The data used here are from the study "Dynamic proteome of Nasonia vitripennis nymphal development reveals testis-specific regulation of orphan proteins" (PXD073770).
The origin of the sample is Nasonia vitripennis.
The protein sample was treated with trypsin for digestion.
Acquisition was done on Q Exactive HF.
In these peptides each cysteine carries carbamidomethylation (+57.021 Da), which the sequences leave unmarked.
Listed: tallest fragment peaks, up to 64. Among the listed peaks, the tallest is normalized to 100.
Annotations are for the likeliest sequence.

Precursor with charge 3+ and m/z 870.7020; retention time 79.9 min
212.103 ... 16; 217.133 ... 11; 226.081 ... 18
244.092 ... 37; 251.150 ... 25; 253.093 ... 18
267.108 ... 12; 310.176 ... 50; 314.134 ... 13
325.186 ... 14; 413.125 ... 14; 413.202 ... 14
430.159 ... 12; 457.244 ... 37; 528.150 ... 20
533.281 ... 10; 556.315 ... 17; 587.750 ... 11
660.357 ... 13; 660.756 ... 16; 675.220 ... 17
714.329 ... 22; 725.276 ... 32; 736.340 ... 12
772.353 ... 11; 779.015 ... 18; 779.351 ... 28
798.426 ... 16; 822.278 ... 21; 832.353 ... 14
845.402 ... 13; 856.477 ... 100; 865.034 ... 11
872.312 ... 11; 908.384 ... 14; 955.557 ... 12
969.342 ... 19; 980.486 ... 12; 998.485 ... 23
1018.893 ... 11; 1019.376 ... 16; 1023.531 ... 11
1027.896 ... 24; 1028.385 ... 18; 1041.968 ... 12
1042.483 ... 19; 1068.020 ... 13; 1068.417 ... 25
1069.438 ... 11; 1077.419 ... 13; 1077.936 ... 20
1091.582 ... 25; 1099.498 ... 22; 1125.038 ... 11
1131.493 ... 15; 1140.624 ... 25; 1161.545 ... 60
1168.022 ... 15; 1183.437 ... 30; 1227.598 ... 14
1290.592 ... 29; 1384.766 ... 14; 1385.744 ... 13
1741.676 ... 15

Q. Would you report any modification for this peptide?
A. Yes, it bears deamidation on N1.

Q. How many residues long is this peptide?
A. The peptide has 20 residues.

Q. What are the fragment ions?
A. 253.093 [HD internal] | 267.108 [HE internal] | 310.176 [y2] | 314.134 [EPS internal] | 413.125 [b3] | 413.202 [PSEV internal] | 457.244 [y3] | 528.150 [b4] | 556.315 [y4] | 660.756 [b10^2+] | 675.220 [b5] | 714.329 [y11^2+] | 725.276 [b11^2+] | 779.015 [y18^3+] | 779.351 [y18^3+ isotope] | 822.278 [b6] | 832.353 [y19^3+] | 865.034 [p-17^3+] | 969.342 [b7] | 980.486 [y8-18] | 998.485 [y8] | 1018.893 [b16-18^2+] | 1019.376 [b16-17^2+] | 1027.896 [b16^2+] | 1041.968 [y16^2+] | 1068.417 [b8] | 1077.419 [b17^2+] | 1099.498 [y17^2+] | 1161.545 [y9] | 1168.022 [y18^2+] | 1183.437 [b9] | 1290.592 [y10] | 1741.676 [b13]

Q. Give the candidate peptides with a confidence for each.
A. N(deam)CHDFFFVDHEYEPSEVFYK
Reliability: 99%